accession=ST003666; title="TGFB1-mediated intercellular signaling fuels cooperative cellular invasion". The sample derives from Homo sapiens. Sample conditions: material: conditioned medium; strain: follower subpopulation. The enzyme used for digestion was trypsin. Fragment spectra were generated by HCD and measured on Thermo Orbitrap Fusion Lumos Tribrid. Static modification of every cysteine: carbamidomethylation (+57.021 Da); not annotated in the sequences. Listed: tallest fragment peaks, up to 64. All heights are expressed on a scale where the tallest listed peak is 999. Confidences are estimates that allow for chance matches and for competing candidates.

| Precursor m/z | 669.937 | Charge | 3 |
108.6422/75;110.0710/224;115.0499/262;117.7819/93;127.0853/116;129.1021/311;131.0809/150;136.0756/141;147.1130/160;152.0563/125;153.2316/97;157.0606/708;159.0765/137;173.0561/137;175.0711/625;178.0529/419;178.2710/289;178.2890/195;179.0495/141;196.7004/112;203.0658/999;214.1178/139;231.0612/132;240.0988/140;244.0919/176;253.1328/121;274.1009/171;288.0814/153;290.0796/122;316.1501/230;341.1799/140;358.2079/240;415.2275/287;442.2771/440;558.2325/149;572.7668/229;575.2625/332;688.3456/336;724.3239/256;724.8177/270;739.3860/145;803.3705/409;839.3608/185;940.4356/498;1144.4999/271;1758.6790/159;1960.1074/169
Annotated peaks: {"147.1130": "y1+ +K", "131.0809": "y2++ +N", "358.2079": "y3+ +P", "415.2275": "y4+ +G", "575.2625": "y5+ +C", "688.3456": "y6+ +I", "803.3705": "y7+ +D", "940.4356": "y8+ +H", "1144.4999": "y10+ +GF", "572.7668": "y10++", "724.3239": "y13++ +STD", "839.3608": "y15++ +DD", "203.0658": "b2+ +SD", "274.1009": "b3+ +A", "129.1021": "y1-H2O+", "341.1799": "y3-NH3+", "558.2325": "y5-NH3+", "175.0711": "a2+", "173.0561": "int. GD", "231.0612": "int. DD", "244.0919": "int. DAG", "288.0814": "int. GDD", "110.0710": "H immonium"}
Top hit: SDAGDDSTDGFHDICGPNK (confidence 99%)
PTMs: only the fixed ones | Chemical formula: C80H118N24O35S | Calculated monoisotopic mass: 2006.7912 Da | Intensity explained: 58% | Cleavages seen: 13 of 18 | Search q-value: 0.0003 | Protein's organism: Homo sapiens | Termini: one end was not made by the enzyme | Residues the ladder does not order: S1-D2, S7-D9, G10-F11